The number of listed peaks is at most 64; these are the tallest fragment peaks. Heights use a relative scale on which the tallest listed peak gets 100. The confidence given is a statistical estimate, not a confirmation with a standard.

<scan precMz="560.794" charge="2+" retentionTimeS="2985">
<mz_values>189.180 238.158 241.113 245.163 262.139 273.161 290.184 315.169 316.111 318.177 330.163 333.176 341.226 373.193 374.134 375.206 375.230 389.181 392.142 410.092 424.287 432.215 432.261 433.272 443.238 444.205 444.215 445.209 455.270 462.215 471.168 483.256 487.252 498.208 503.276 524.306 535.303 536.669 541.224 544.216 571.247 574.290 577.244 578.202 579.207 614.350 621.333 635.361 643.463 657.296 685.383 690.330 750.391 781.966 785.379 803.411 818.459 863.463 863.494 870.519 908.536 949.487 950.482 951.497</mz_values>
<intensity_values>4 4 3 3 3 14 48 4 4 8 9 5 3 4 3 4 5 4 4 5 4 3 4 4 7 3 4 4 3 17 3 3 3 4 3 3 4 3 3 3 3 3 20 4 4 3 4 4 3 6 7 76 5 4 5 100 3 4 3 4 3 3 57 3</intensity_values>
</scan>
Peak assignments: 803.411 y7, 690.330 y6, 950.482 y8, 290.184 a2, 577.244 y5, 462.215 y4, 318.177 b2, 333.176 y3, 315.169 y3-H2O, 316.111 int(DEA), 262.139 y2, 444.205 y4-H2O
Best hit: [Carbamidomethyl]-LFILDEADK 85%
Elemental formula: C51H81N11O17
Calculated mass: 1119.5812 Da
Share of listed intensity explained: 61%
Backbone bonds with an ion: 7 of 8
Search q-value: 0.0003
Source protein: Probable ATP-dependent RNA helicase DDX20 (DDX20, Q9UHI6)
Species: Homo sapiens

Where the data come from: The sample was prepared from Homo sapiens. Sample details: strain: FreeStyle 293-F; material: cells; treatment: glucagon (1-29); dose: 1 µM; time: 10 min. The protein sample was treated with trypsin for digestion.